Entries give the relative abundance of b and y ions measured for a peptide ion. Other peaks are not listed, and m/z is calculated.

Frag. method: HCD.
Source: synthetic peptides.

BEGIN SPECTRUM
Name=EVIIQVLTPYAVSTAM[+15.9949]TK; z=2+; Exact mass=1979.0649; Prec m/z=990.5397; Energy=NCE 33
147.113   7% = y1
229.118   91% = b2
342.202   91% = b3
455.286   12% = b4
567.281   12% = y5
583.345   29% = b5
654.313   46% = y6
682.413   44% = b6
753.381   11% = y7
1084.534   100% = y10
1185.582   53% = y11
1298.666   44% = y12
1397.734   11% = y13
END SPECTRUM

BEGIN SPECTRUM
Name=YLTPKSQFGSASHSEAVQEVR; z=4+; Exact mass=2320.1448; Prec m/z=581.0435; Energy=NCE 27
175.119   2% = y1
266.148   1% = y4^2
274.187   6% = y2
277.155   19% = b2
378.202   4% = b3
403.230   2% = y3
409.724   1% = b7^2
452.888   1% = y13^3
501.911   1% = y14^3
527.767   3% = y9^2
531.289   5% = y4
571.283   1% = y10^2
606.802   2% = y11^2
616.306   11% = y17^3
630.357   3% = y5
648.657   38% = y18^3
650.318   4% = y12^2
678.829   15% = y13^2
682.340   100% = y19^3
683.329   24% = b19^3
690.382   1% = b6
701.394   4% = y6
720.034   8% = y20^3
752.363   7% = y14^2
816.392   2% = y15^2
818.441   1% = b7
830.437   2% = y7
846.405   2% = b16^2
859.908   7% = y16^2
895.939   1% = b17^2
917.469   6% = y8
923.956   1% = y17^2
972.482   2% = y18^2
1054.528   1% = y9
1141.560   1% = y10
END SPECTRUM

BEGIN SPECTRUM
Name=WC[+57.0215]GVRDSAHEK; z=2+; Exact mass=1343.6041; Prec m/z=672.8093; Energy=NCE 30
147.113   9% = y1
276.155   33% = y2
347.117   7% = b2
413.214   15% = y3
535.235   53% = b9^2
571.283   15% = y5
579.770   22% = y10^2
599.757   100% = b10^2
774.335   15% = b6
932.404   35% = b8
998.501   23% = y9
1069.463   53% = b9
1198.506   6% = b10
END SPECTRUM

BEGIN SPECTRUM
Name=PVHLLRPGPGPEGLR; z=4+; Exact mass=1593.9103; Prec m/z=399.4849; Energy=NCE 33
175.119   51% = y1
197.128   15% = b2
286.164   23% = y5^2
288.203   9% = y2
334.187   20% = b3
345.224   86% = y3
358.732   9% = b6^2
435.769   64% = b8^2
447.271   7% = b4
466.937   6% = y13^3
474.267   79% = y4
474.273   79% = b14^3
512.806   100% = b10^2
571.320   18% = y5
574.830   6% = y11^2
628.341   10% = y6
631.372   10% = y12^2
END SPECTRUM

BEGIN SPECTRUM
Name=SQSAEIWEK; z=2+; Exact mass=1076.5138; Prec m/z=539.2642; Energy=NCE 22
147.113   3% = y1
216.098   64% = b2
276.155   3% = y2
303.130   7% = b3
374.167   1% = b4
431.719   1% = y7^2
462.235   7% = y3
495.748   3% = y8^2
503.210   2% = b5
575.319   5% = y4
616.294   2% = b6
704.361   8% = y5
775.398   15% = y6
802.373   1% = b7
862.430   100% = y7
931.416   1% = b8
990.489   1% = y8
END SPECTRUM

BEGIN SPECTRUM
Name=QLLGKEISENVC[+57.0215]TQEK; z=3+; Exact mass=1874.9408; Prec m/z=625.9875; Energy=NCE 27
147.113   24% = y1
242.150   20% = b2
276.155   11% = y2
333.150   7% = y5^2
355.234   4% = b3
382.684   7% = y6^2
404.214   9% = y3
412.255   3% = b4
439.705   6% = y7^2
499.779   4% = b9^2
505.262   30% = y4
547.743   4% = y9^2
556.801   5% = b10^2
604.285   9% = y10^2
665.292   100% = y5
732.854   5% = y12^2
761.364   24% = y13^2
764.361   33% = y6
782.477   4% = b7
817.906   54% = y14^2
874.448   12% = y15^2
878.404   33% = y7
1007.446   13% = y8
1094.478   17% = y9
1207.562   5% = y10
END SPECTRUM

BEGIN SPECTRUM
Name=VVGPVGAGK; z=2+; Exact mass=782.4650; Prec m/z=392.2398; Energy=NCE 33
147.113   22% = y1
199.144   16% = b2
204.134   28% = y2
216.134   3% = y5^2
256.166   2% = b3
264.661   8% = y6^2
275.171   14% = y3
293.171   2% = y7^2
332.193   50% = y4
431.261   10% = y5
528.314   16% = y6
585.336   100% = y7
684.404   20% = y8
END SPECTRUM

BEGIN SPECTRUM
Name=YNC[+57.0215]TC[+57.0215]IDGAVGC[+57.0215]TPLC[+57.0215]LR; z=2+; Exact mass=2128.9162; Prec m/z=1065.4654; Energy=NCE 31
175.119   9% = y1
278.114   18% = b2
438.144   17% = b3
448.234   6% = y3
658.370   38% = y5
759.418   9% = y6
919.449   5% = y7
976.470   100% = y8
1075.539   47% = y9
1146.576   6% = y10
1203.597   57% = y11
1318.624   60% = y12
1431.708   17% = y13
1591.739   8% = y14
END SPECTRUM

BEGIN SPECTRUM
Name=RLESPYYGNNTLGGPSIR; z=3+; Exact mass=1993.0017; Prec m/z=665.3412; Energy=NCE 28
175.119   6% = y1
236.648   2% = y4^2
270.192   1% = b2
288.203   1% = y2
292.164   3% = b5^2
350.211   3% = y7^2
373.695   1% = b6^2
375.235   1% = y3
399.235   6% = b3
455.227   2% = b7^2
472.288   8% = y4
483.738   3% = b8^2
486.267   13% = b4
529.309   17% = y5
540.759   2% = b9^2
583.320   1% = b5
586.331   100% = y6
597.781   6% = b10^2
648.304   20% = b11^2
699.415   46% = y7
704.846   1% = b12^2
733.357   1% = b13^2
746.383   45% = b6
800.462   16% = y8
909.446   22% = b7
910.452   10% = b17^2
914.505   6% = y9
966.468   14% = b8
1028.548   2% = y10
1080.511   13% = b9
1085.570   6% = y11
1194.554   5% = b10
1248.633   1% = y12
1295.601   5% = b11
END SPECTRUM

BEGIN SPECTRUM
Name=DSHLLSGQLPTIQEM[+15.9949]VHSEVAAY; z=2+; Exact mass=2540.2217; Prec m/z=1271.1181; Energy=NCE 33
182.081   2% = y1
253.118   1% = y2
340.125   100% = b3
453.209   69% = b4
552.266   1% = y5
566.293   26% = b5
653.325   9% = b6
710.347   4% = b7
776.357   7% = y7
838.405   16% = b8
951.489   10% = b9
END SPECTRUM

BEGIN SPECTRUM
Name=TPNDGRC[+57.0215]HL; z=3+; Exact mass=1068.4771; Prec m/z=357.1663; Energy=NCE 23
132.102   6% = y1
321.661   19% = y5^2
379.174   17% = y6^2
428.178   15% = b4
436.196   46% = y7^2
469.698   8% = b8^2
484.722   100% = y8^2
757.341   15% = y6
871.384   9% = y7
END SPECTRUM

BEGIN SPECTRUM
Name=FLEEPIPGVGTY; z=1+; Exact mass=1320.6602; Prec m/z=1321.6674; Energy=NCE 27
182.081   1% = y1
261.160   1% = b2
283.129   1% = y2
340.150   1% = y3
390.202   2% = b3
439.219   1% = y4
496.240   1% = y5
519.245   5% = b4
593.293   100% = y6
616.298   4% = b5
706.377   1% = y7
729.382   8% = b6
803.430   9% = y8
826.435   1% = b7
883.456   1% = b8
932.472   2% = y9
982.524   9% = b9
1039.546   1% = b10
1061.515   1% = y10
1140.594   1% = b11
1174.599   1% = y11
END SPECTRUM

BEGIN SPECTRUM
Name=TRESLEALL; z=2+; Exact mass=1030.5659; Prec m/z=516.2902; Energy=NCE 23
132.102   23% = y1
245.186   21% = y2
316.223   3% = y3
358.682   1% = b6^2
394.201   34% = b7^2
445.266   1% = y4
450.743   23% = b8^2
587.315   3% = b5
716.357   17% = b6
787.394   100% = b7
900.479   52% = b8
END SPECTRUM